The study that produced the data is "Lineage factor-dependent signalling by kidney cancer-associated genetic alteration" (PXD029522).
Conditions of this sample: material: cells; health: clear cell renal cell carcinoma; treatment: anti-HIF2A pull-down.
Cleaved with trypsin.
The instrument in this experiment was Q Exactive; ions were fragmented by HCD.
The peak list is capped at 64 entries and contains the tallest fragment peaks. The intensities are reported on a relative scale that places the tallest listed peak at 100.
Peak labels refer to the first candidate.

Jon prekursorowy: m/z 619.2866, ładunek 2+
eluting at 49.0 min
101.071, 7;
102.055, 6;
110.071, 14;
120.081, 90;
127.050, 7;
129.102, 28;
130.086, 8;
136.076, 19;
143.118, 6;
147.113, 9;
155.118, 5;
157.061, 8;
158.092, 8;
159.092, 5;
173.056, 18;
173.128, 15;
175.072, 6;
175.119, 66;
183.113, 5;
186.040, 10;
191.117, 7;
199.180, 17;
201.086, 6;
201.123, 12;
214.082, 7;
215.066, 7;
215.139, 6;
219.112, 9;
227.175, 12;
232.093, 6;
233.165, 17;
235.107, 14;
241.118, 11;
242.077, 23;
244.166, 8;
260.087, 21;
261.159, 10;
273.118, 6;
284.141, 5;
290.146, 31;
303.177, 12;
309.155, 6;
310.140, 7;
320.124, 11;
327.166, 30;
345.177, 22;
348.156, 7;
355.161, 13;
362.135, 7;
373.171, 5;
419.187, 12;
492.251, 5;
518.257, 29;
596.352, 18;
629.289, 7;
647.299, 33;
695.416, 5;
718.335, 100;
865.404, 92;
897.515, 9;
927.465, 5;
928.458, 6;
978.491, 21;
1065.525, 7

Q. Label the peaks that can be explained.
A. [(102.055, "immonium E"), (120.081, "immonium F"), (158.092, "y1-NH3"), (173.056, "b2"), (173.128, "int SL-CO"), (175.119, "y1"), (183.113, "int SL-H2O"), (191.117, "int FA-CO"), (201.086, "int AE"), (201.123, "int SL"), (219.112, "int FA"), (232.093, "a3"), (233.165, "int LF-CO"), (242.077, "b3-H2O"), (260.087, "b3"), (261.159, "int LF"), (273.118, "y2-NH3"), (290.146, "y2"), (345.177, "a4"), (348.156, "int FAE"), (355.161, "b4-H2O"), (373.171, "b4"), (419.187, "y3"), (518.257, "y4"), (629.289, "y5-H2O"), (647.299, "y5"), (718.335, "y6"), (865.404, "y7"), (978.491, "y8"), (1065.525, "y9")]

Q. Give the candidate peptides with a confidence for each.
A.
1) GN[+0.9840]SLFAEVEDR [very strong]

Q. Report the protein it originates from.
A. Protein Spindly (SPDL1, Q96EA4), residues 254 to 264.

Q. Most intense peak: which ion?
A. m/z 718.335: y6, the last 6 residues (AEVEDR), charge 1+.

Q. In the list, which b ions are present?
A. b2, b3 and b4.

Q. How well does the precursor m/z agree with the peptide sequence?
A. Calculated m/z: 619.2884; error: -2.9 ppm.